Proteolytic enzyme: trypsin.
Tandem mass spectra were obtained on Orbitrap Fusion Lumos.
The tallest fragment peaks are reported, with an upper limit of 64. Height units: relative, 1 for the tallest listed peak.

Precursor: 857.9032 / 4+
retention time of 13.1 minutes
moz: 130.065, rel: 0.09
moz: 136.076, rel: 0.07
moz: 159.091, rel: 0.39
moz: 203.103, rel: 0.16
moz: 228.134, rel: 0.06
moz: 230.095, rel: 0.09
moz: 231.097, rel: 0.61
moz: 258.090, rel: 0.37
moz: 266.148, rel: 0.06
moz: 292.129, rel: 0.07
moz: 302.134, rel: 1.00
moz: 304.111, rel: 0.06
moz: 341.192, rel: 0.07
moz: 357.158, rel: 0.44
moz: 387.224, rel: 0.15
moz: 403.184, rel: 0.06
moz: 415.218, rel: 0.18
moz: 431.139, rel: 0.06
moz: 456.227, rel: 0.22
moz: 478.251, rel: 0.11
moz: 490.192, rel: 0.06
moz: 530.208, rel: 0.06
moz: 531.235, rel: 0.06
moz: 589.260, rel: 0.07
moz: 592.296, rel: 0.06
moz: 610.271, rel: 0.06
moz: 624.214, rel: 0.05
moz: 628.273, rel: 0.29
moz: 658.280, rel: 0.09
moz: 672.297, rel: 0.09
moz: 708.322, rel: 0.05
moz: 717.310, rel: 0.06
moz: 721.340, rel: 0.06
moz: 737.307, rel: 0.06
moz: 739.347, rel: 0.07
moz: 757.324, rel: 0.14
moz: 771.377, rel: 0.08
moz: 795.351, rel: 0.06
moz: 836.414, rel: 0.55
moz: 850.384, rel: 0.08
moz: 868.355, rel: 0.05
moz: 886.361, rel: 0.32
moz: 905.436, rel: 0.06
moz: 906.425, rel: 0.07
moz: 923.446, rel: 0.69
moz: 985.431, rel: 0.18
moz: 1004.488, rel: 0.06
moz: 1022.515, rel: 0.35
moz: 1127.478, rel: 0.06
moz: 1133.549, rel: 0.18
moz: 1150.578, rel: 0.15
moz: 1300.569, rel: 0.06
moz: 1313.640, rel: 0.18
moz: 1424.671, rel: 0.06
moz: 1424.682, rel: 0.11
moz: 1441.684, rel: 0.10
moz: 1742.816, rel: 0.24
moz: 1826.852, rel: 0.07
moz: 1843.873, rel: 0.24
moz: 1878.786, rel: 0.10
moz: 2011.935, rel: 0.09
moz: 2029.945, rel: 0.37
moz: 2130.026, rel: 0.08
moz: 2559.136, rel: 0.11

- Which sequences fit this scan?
  TEAIPC(cam)VVGDEEVWTSDVRYQASPFNHGHK 99%

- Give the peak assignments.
  immonium Y 136.076 | immonium W 159.091 | a(2)+ 203.103 | int(PC(cam)-CO) 230.095 | b(2)+ 231.097 | int(PC(cam)) 258.090 | int(YQ) 292.129 | b(3)+ 302.134 | int(TSD) 304.111 | y(3)+ 341.192 | int(PC(cam)V) 357.158 | a(4)+ 387.224 | int(TSDV) 403.184 | b(4)+ 415.218 | int(GDEE) 431.139 | int(PC(cam)VV) 456.227 | y(4)+ 478.251 | int(WTSD) 490.192 | y(5)+ 592.296 | int(PC(cam)VVGD) 628.273 | b(6)+ 672.297 | b(7)+ 771.377 | y(7)+ 836.414 | y(8)-H2O+ 905.436 | y(8)-NH3+ 906.425 | y(8)+ 923.446 | b(12)+ 1300.569 | y(12)-NH3+ 1424.682 | y(15)+ 1742.816 | y(16)-NH3+ 1826.852 | y(16)+ 1843.873 | y(17)-H2O+ 2011.935 | y(17)+ 2029.945 | y(22)+ 2559.136

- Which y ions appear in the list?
  y3, y4, y5, y7, y8, y15, y16, y17 and y22.

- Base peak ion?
  The ion b(3)+ gives the peak at m/z 302.134; it corresponds to the first 3 residues (TEA), charge 1+.

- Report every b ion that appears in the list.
  b2, b3, b4, b6, b7 and b12.